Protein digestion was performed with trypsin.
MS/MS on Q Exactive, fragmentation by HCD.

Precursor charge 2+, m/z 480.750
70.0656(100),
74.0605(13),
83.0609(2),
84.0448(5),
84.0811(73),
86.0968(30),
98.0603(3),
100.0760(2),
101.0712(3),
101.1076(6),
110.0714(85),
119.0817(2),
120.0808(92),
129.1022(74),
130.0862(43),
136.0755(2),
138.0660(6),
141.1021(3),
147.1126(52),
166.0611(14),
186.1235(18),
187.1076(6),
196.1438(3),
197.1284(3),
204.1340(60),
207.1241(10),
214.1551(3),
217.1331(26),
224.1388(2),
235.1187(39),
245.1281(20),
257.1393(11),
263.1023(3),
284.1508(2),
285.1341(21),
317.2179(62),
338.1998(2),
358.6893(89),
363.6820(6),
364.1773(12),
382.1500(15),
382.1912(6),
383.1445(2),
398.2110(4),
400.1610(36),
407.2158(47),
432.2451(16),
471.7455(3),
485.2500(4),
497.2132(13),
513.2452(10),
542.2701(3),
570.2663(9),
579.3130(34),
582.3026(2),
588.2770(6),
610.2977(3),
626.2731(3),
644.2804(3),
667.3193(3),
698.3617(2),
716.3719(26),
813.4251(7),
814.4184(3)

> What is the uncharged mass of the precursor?
First m/z − 1.00728, then × 2: 959.485 Da.

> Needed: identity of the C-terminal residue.
K (lysine).

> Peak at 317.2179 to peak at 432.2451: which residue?
Gap: 115.0272 | Match: aspartate (D) | Residue mass: 115.0269

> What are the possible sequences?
{"FPHFDLGK": "99%"}

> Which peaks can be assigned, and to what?
70.0656: Imm-P, 84.0811: Imm-K-NH3, 86.0968: Imm-L/I, 101.1076: Imm-K, 110.0714: Imm-H, 120.0808: Imm-F, 129.1022: y1-H2O, 130.0862: y1-NH3, 147.1126: y1, 186.1235: y2-H2O, 187.1076: y2-NH3, 204.1340: y2, 207.1241: internal PH-CO, 217.1331: a2, 235.1187: internal PH, 245.1281: b2, 257.1393: internal HF-CO, 263.1023: internal FD, 285.1341: internal HF, 317.2179: y3, 358.6893: y6++, 364.1773: b3-H2O, 382.1912: b3, 398.2110: y7-H2O++, 400.1610: internal HFD, 407.2158: y7++, 432.2451: y4, 471.7455: prec-H2O++, 497.2132: internal PHFD, 513.2452: internal HFDL, 579.3130: y5, 610.2977: internal PHFDL, 626.2731: b5-H2O, 644.2804: b5, 667.3193: internal PHFDLG, 698.3617: y6-H2O, 716.3719: y6, 813.4251: y7

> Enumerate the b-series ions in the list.
b2, b3 and b5.

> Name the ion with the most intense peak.
The signal at m/z 70.0656 corresponds to Imm-P, namely the immonium ion of proline.